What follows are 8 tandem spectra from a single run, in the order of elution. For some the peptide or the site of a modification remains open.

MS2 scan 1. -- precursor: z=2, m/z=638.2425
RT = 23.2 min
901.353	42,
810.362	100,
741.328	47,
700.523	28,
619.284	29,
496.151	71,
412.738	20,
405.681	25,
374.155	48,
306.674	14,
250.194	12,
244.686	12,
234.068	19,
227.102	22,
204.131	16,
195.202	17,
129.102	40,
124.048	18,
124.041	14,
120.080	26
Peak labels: nothing assigned
What it could be: not identified

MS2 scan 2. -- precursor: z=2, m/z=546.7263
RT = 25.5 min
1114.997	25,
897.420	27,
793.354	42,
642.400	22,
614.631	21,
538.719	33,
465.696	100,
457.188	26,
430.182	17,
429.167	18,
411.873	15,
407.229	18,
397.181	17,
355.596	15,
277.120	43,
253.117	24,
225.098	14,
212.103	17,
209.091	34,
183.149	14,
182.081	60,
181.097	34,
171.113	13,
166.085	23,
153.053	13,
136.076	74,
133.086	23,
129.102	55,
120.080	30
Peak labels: nothing assigned
What it could be: no peptide assigned

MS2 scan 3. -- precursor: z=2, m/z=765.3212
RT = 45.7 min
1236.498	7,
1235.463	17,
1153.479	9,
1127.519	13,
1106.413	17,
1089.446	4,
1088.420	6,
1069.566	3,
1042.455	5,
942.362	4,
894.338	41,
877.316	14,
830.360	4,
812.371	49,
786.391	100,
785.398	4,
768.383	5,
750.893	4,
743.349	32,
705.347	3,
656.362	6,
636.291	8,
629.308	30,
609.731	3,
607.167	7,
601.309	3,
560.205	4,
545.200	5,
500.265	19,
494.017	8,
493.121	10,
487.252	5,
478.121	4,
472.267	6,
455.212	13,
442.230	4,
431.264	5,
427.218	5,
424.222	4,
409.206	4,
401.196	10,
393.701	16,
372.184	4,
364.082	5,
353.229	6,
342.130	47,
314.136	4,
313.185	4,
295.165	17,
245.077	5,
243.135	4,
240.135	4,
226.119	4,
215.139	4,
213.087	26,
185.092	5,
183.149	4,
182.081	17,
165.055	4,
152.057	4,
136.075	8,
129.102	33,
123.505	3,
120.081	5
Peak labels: nothing assigned
What it could be: unknown

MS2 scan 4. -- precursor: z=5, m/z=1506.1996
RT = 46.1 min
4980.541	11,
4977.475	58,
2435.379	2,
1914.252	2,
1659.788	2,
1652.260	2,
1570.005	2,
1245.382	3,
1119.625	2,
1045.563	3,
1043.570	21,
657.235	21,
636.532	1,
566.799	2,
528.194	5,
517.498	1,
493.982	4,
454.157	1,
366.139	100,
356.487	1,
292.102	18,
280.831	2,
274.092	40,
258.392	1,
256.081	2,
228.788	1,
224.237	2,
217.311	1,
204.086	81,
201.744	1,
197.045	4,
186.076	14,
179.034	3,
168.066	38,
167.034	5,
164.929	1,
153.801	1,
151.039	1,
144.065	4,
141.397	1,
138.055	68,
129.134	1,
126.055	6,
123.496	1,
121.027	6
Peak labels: nothing assigned
What it could be: no reliable match

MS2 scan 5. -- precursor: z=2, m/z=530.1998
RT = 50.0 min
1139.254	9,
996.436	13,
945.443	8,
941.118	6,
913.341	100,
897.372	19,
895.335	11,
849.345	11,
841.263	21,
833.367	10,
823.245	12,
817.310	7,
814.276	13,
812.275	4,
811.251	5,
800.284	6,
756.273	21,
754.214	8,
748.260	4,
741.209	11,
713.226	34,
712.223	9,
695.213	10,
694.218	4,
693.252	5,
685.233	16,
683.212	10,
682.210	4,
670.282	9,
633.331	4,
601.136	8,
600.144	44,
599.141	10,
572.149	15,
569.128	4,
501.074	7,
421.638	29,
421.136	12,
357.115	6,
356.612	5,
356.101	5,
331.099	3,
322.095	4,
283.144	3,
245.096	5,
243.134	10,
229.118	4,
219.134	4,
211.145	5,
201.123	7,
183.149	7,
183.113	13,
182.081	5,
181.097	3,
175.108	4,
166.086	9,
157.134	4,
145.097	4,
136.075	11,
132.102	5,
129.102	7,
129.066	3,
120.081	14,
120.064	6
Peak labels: nothing assigned
What it could be: unassigned

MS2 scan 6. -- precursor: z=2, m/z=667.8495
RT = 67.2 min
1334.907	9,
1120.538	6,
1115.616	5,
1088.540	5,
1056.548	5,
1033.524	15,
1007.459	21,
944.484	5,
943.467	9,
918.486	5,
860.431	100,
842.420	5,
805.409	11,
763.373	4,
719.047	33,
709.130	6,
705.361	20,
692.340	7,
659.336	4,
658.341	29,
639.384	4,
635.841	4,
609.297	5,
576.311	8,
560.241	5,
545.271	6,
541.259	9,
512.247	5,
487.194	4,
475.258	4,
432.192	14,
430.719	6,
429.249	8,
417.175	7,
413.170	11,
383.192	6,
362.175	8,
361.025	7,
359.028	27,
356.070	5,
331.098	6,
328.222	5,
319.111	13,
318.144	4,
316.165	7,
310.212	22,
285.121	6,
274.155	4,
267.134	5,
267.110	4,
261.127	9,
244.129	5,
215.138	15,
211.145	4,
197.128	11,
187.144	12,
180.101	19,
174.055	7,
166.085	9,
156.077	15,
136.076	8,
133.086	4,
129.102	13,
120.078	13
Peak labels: 156.077 y(1), 285.121 y(2), 432.192 y(3), 545.271 y(4), 692.340 y(5), 763.373 y(6), 860.431 y(7), 430.719 y(7)^2, 1007.459 y(8), 1120.538 y(9), 215.138 b(2), 328.222 b(3), 475.258 b(4), 267.110 y(2)-H2O, 842.420 y(7)-H2O, 943.467 y(8)-CH4SO, 1056.548 y(9)-CH4SO, 197.128 b(2)-H2O, 310.212 b(3)-H2O, 1115.616 b(10)-CH4SO, 187.144 a(2), 635.841 prec-CH4SO^2, 659.336 prec-NH3^2, 261.127 int(IM[Oxidation]), 316.165 int(PAF), 362.175 int(TIM[Oxidation]), 429.249 int(PAFI), 705.361 int(PAFIFE), 120.078 F immonium
What it could be: {"ITIM[Oxidation]PAFIFEH": "99%"}
Residues the ladder does not order: I1-T2

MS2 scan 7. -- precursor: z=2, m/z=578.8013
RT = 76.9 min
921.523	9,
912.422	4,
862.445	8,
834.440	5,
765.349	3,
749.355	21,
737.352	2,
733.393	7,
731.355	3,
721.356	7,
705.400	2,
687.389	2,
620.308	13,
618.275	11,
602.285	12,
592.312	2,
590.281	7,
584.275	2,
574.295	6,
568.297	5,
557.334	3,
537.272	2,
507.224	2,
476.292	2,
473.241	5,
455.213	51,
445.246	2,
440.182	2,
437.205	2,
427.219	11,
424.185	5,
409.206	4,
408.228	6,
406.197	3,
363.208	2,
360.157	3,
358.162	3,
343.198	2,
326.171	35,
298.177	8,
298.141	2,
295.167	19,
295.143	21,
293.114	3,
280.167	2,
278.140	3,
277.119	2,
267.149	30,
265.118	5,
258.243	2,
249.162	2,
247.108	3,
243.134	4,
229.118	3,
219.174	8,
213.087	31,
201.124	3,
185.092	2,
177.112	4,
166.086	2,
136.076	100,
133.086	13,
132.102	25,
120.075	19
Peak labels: 132.102 y(1), 295.167 y(2), 295.143 b(2), 408.228 b(3), 620.308 b(5), 733.393 b(6), 862.445 b(7), 406.197 y(3)-H2O, 731.355 y(6)-H2O, 267.149 a(2), 592.312 a(5), 705.400 a(6), 834.440 a(7), 326.171 int(IPD), 358.162 int(DIE), 455.213 int(PDIE), 473.241 int(FIPD), 618.275 int(PDIEY), 136.076 Y immonium
What it could be: {"FFIPDIEYL": "95%"}
Residues the ladder does not order: P4-D5

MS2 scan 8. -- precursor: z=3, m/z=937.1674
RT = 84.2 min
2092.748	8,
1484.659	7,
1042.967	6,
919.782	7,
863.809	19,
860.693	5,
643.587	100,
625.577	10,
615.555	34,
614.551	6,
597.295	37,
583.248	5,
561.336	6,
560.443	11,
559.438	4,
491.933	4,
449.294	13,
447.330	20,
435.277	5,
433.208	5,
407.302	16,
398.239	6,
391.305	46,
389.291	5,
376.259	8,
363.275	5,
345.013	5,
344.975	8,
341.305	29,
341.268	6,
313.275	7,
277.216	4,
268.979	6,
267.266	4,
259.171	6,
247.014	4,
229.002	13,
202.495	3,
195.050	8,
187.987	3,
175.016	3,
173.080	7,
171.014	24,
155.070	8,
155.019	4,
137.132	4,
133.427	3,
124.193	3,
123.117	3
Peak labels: nothing assigned
What it could be: unknown

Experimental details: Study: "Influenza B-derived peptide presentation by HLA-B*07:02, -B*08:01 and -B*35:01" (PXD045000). Sample source (organism): Homo sapiens. Conditions of this sample: strain: C1R.B*35:01; material: B-lymphoblastoid cells; genotype: transfected with HLA-B*35:01; treatment: uninfected; extract: HLA class I peptides immunopurified with W6/32 antibody; fraction: pool 8. Protease treatment was omitted before the peptides were measured. The instrument was Q Exactive.